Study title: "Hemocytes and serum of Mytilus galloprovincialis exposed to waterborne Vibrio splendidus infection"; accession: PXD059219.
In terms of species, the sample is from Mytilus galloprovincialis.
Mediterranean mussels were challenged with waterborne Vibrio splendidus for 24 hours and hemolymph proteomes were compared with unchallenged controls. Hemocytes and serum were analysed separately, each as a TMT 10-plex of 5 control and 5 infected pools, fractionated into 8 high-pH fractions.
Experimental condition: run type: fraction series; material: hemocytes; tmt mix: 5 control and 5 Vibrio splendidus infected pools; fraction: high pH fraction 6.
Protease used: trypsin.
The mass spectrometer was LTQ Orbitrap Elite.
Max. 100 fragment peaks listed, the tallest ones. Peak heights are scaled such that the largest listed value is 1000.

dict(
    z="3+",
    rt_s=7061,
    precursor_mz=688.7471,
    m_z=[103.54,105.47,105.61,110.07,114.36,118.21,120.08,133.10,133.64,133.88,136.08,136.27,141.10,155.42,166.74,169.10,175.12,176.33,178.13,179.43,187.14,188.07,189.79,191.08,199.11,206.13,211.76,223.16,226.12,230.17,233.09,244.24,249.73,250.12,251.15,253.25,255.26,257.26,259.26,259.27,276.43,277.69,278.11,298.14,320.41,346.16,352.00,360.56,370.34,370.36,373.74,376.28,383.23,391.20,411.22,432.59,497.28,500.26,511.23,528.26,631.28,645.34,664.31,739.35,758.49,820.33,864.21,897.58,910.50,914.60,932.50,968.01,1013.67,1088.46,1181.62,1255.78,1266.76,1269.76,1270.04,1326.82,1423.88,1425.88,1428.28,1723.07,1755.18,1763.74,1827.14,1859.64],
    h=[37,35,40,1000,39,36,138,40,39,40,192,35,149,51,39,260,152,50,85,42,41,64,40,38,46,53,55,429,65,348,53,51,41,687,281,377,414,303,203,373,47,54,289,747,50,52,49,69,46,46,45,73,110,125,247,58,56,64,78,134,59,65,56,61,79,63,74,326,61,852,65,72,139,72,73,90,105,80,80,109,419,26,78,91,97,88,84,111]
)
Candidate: NYLHLPAEIVPATLK(tmt)R (very strong)
Elemental formula: C93[13C]4H159N24[15N]O24 | Calculated monoisotopic mass: 2063.2094 Da | Share of listed intensity explained: 49% | Backbone bonds with an ion: 9 of 15 | Stretches of unproven order: N1-Y2, E8-I9, P11-K15
Ions assigned: 110.07 (immonium H), 136.08 (immonium Y), 175.12 (y1), 230.17 (cleaved tag), 250.12 (a2), 278.11 (b2), 298.14 (PAE internal), 383.23 (PATL internal), 391.20 (b3), 411.22 (LPAE internal), 500.26 (a4), 511.23 (b4-17), 528.26 (b4), 897.58 (y6-17), 914.60 (y6), 1013.67 (y7), 1255.78 (y9), 1326.82 (y10), 1423.88 (y11)